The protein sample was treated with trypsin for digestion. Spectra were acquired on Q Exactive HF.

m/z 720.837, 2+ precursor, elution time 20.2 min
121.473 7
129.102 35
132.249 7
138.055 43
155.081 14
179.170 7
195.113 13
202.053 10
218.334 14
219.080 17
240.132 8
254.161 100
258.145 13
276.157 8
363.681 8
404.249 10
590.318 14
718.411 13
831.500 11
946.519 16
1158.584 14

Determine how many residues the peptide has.
Residue count: 12.

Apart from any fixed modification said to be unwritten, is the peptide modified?
Modified: yes (oxidation on M2 and oxidation on M3).

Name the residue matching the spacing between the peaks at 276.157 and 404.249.
A residue mass of 128.095, that of lysine (K), matches the observed gap of 128.092.

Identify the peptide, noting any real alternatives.
AM[Oxidation]M[Oxidation]EDLKGEKEK
Confidence: 99%

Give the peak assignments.
y1-H2O = 129.102 | b2-CH4SO = 155.081 | b2 = 219.080 | y2-H2O = 258.145 | y2 = 276.157 | y3 = 404.249 | y5 = 590.318 | y6 = 718.411 | y7 = 831.500 | y8 = 946.519

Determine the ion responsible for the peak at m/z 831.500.
It is y7 at m/z 831.500: the last 7 residues (LKGEKEK), charge 1+.